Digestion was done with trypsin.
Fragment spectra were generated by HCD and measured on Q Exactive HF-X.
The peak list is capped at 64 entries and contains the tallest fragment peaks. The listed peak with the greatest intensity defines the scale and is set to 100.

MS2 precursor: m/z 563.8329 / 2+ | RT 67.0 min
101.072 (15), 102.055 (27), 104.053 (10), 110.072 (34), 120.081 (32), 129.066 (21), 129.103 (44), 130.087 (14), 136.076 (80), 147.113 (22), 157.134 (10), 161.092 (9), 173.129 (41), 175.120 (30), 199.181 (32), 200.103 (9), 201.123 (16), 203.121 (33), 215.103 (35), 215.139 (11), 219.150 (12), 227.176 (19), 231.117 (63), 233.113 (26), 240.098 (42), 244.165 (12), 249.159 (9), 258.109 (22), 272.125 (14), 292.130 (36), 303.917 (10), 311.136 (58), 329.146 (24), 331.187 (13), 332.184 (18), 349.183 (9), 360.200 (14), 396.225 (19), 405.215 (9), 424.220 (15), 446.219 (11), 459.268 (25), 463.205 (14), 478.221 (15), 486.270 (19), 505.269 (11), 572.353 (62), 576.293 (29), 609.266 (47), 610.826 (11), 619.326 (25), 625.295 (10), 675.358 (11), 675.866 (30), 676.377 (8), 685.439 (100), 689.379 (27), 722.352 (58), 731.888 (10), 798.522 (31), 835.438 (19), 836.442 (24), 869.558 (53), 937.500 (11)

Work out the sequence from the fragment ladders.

A precursor at m/z 563.8329 with charge 2+ means a neutral mass of 1125.651 Da.

y ladder (C-terminus first), start = water + proton (19.018):
y1 175.120: +156.102 = R
y3 360.200: +185.080 = a gap (could be A + N, or G + Q, in either order)
y4 459.268: +99.068 = V
y5 572.353: +113.085 = L/I
y6 685.439: +113.086 = L/I
y7 798.522: +113.083 = L/I
y8 869.558: +71.036 = A
From the end of the y ladder to the whole peptide (MH+): 257.10 = a gap (could be A + W, or C(+57.02) + P, or E + Q, in either order)

b series, read from the N-terminus, starting from a proton (1.007):
b2 258.109: +257.102 = a gap (could be A + W, or C(+57.02) + P, or E + Q, in either order)
b3 329.146: +71.037 = A

Sequence with mass gaps: [257.102 Da]ALLLV[185.080 Da]R. Read L as L or I.

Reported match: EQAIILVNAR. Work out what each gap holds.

257.102: EQ, 257.101 by calculation
185.080: NA, 185.080 by calculation
Whole peptide: calculated 1125.651 Da, measured 1125.651.

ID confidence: 99%
What each peak is:
101.07 → imm Q
102.06 → a1+
175.12 → y1+
240.10 → b2-H2O+
258.11 → b2+
311.14 → b3-H2O+
329.15 → b3+
360.20 → y3+
424.22 → b4-H2O+
459.27 → y4+
572.35 → y5+
685.44 → y6+
798.52 → y7+
869.56 → y8+
Another precursor seems to contribute: GAYLLMESSR [z=2] - b2+ 129.07, b3+ 292.13, y3+ 349.18, b4+ 405.22, y5+ 609.27, y6+ 722.35, y7+ 835.44